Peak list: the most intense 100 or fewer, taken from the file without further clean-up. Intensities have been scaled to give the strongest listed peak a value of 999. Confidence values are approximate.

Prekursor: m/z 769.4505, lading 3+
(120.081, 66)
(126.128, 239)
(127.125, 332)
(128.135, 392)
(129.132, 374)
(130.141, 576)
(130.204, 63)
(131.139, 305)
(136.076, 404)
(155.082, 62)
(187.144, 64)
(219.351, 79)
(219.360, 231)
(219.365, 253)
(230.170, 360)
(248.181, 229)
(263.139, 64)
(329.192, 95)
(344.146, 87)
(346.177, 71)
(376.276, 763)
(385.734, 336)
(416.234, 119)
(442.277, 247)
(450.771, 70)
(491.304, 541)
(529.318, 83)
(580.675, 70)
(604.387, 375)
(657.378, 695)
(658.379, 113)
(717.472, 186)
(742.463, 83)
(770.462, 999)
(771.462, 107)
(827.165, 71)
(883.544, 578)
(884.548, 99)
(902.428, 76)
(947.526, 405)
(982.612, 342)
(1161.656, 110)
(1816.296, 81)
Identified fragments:
reporter: 126.128
reporter: 127.125
reporter: 128.135
reporter: 129.132
reporter: 130.141
reporter: 131.139
Y immonium: 136.076
cleaved tag: 230.170
VY internal: 263.139
IDD internal: 344.146
y1: 376.276
b2: 416.234
y2: 491.304
b3: 529.318
y3: 604.387
b4: 657.378
b4 M+1: 658.379
y4: 717.472
b6: 883.544
b6 M+1: 884.548
y6: 947.526
b7: 982.612
y8: 1161.656
ID: (+229.16)-ADIQLLVYTIDDLIDK(+229.16), 0.99
Calculated monoisotopic mass: 2305.3187 Da; Share of listed intensity explained: 69%; Protein: Palmitoyl-protein thioesterase ABHD10, mitochondrial (ABHD10, Q9NUJ1); Protein positions: 285-300; Observed mass: 2305.330 Da

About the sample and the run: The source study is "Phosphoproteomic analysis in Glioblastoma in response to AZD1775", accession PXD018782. The sample was prepared from Homo sapiens. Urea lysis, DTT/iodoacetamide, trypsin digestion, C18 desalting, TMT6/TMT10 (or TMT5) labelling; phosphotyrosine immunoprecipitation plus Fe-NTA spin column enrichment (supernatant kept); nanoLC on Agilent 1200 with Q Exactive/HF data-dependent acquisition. Enzyme used for proteolysis: trypsin. MS2 fragmentation method: HCD.